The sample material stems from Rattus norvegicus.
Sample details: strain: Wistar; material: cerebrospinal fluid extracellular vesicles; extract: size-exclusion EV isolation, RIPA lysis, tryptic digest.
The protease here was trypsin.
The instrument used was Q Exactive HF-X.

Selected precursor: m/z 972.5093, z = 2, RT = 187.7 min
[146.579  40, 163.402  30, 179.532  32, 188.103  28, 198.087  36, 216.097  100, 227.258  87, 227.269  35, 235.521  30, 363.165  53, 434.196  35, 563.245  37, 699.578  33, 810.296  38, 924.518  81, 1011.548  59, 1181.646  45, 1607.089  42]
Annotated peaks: 924.52 [y8], 1011.55 [y9 +S], 1181.65 [y11 +GL], 216.10 [b2 +NT], 363.17 [b3 +F], 563.25 [b5 +AE], 198.09 [b2-H2O], 188.10 [a2]
Best hit: NTFAEVTGLSPGVTYLFK
Match confidence: good, 90%
Close rivals: -
Mods: none
Monoisotopic mass: 1943.0040 Da
Precursor mass error: +0.0 ppm
Bond coverage: 6 of 17
Protein match: Fibronectin (Fn1, P04937)
Taxon: Rattus norvegicus
Observed mass: 1943.004 Da
Order not fixed by the main ion series: N1-T2, A4-E5, V6-T7, G8-L9, P11-K18